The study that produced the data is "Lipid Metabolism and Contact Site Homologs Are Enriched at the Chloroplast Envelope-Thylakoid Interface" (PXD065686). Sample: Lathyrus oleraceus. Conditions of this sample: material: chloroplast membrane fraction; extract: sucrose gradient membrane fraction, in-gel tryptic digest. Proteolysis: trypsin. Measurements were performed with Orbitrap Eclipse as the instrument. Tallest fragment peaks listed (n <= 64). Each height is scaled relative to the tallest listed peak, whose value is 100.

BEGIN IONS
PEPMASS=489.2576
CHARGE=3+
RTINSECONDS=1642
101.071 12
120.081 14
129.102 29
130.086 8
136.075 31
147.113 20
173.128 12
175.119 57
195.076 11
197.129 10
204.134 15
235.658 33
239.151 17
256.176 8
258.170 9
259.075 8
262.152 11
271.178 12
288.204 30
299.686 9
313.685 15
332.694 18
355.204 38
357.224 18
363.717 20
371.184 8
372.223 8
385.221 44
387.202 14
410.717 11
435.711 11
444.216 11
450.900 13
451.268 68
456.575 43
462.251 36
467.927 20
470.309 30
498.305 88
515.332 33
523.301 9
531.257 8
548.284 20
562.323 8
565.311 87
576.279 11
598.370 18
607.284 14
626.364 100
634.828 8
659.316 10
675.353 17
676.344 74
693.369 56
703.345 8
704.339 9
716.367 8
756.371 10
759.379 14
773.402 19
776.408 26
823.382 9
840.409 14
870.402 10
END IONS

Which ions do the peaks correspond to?
y1: 175.119
y2: 288.204
y3: 451.268
y4: 565.311
y5: 693.369
y6: 840.409
b2: 256.176
b3: 385.221
b4: 498.305
b5: 626.364
b5^2: 313.685
b6: 773.402
b6^2: 387.202
y2-NH3: 271.178
y4-NH3: 548.284
y5-NH3: 676.344
y6-CH4SO: 776.408
y6-NH3: 823.382
b2-NH3: 239.151
b2-NH3^2: 120.081
b6-NH3: 756.371
a3: 357.224
a4: 470.309
a5: 598.370
prec-CH4SO^3: 467.927
Q immonium: 101.071
Y immonium: 136.075

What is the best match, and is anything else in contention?
* VREIQM[Oxidation]QNYLR (99%)

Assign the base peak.
m/z 626.364 is identified as b5, representing the first 5 residues (VREIQ), charge 1+.